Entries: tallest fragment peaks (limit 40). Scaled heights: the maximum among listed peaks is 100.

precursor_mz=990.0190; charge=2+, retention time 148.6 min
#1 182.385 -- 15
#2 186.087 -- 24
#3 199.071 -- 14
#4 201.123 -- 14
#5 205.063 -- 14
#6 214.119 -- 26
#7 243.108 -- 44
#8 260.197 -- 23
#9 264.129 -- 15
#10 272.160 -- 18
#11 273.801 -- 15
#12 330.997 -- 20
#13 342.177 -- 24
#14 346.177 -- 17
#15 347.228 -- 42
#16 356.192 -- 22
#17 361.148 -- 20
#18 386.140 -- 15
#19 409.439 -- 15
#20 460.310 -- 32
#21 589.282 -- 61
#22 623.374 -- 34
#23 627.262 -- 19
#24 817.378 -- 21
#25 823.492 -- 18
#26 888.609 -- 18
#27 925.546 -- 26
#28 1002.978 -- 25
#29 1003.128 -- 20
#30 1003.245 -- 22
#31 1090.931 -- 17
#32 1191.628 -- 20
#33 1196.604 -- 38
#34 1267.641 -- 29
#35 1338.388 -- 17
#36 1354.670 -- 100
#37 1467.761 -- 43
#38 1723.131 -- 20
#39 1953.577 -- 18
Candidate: AVVNQLSADEESLYLSLK
Probability correct: 0.99
Mods: none; Calculated mass: 1978.0259 Da; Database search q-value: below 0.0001; Protein's organism: Chlorobaculum tepidum; Neutral mass: 1978.023 Da
Peak labels: 1354.670 y12, 1467.761 y13, 347.228 y3, 1196.604 y10, 623.374 y5, 460.310 y4, 1267.641 y11, 342.177 int(VNQ), 260.197 y2, 356.192 int(NQL), 272.160 int(LSA), 823.492 y7

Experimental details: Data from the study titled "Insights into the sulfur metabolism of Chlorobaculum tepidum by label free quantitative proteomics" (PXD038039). The material is from Chlorobaculum tepidum TLS. Sample conditions: material: whole cell lysate; time: 20 hours post incubation. Enzymatic digestion was performed using trypsin. Note that fragmentation was by HCD.